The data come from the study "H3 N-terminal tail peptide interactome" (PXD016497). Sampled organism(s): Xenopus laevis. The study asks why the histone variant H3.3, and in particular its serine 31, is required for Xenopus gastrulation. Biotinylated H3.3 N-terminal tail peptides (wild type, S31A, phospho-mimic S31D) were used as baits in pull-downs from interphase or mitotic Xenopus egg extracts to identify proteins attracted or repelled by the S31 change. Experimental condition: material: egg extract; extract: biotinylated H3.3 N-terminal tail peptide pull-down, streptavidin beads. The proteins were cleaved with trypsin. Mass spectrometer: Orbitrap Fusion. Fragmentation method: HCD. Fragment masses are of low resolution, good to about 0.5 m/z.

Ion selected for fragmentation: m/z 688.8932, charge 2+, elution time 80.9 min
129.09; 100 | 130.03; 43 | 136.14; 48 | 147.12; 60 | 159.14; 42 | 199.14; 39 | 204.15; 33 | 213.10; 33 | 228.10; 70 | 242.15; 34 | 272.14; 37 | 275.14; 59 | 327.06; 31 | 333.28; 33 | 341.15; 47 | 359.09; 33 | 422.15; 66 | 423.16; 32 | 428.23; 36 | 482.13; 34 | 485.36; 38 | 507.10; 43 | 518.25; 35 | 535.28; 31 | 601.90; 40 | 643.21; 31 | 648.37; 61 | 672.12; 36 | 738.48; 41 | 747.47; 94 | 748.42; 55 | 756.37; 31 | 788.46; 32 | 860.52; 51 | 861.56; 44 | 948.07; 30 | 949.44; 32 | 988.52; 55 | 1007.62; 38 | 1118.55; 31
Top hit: ASTEQLVLIFAGK
Reliability: secure
Molecular formula: C63H105N15O19
Explained intensity: 40%
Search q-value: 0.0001
Measured neutral mass: 1375.772 Da
Order not fixed by the main ion series: A1-S2, T3-E4
Annotation: 129.09 (y1-H2O), 147.12 (y1), 159.14 (b2), 204.15 (y2), 275.14 (y3), 422.15 (y4), 535.28 (y5), 648.37 (y6), 747.47 (y7), 748.42 (y7+i), 860.52 (y8), 988.52 (y9)